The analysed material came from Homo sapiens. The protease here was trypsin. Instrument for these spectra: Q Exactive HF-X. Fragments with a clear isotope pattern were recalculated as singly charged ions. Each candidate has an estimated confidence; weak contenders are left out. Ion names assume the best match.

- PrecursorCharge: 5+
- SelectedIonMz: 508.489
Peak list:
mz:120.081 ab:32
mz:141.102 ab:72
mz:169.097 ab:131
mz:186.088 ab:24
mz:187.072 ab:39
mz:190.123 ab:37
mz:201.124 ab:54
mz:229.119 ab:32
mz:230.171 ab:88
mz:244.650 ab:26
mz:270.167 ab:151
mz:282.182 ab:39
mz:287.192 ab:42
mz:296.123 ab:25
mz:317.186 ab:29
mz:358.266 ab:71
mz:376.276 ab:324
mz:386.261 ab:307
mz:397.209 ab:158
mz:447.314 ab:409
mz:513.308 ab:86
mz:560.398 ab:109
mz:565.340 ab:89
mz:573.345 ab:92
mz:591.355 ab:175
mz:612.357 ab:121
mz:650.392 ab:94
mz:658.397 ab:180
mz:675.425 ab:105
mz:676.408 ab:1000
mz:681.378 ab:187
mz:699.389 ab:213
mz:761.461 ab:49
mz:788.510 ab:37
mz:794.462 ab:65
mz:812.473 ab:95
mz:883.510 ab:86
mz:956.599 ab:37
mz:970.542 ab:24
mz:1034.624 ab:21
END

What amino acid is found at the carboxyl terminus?
Lysine, symbol K.

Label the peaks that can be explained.
376.276,y_1 +K(+229.16)
447.314,y_2 +A
560.398,y_3 +L
675.425,y_4 +D
788.510,y_5 +L
956.599,y_7 +PA
287.192,b_1 +(+229.16)-G
386.261,b_2 +V
612.357,b_4 +PE
699.389,b_5 +S
812.473,b_6 +L
883.510,b_7 +A
970.542,b_8 +S
658.397,y_4-NH3
681.378,b_5-H2O
794.462,b_6-H2O
358.266,a_2
141.102,internal PA-CO
169.097,internal PA
186.088,internal GAG
187.072,internal GE
201.124,internal SL
229.119,internal LD
282.182,internal LPA
397.209,internal PALD
230.171,intact tag

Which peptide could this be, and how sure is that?
(+229.16)-GVPESLASGEGAGAGLPALDLAK(+229.16)
ID confidence: 99%

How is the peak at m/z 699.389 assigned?
mz=699.389; ion=b_5; description=the first 5 residues (GVPES), charge 1+

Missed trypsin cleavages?
No missed sites.

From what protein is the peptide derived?
Putative hydrolase DDAH2 (DDAH2, O95865), residues 18 to 40.

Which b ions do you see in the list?
b1, b2, b4, b5, b6, b7 and b8.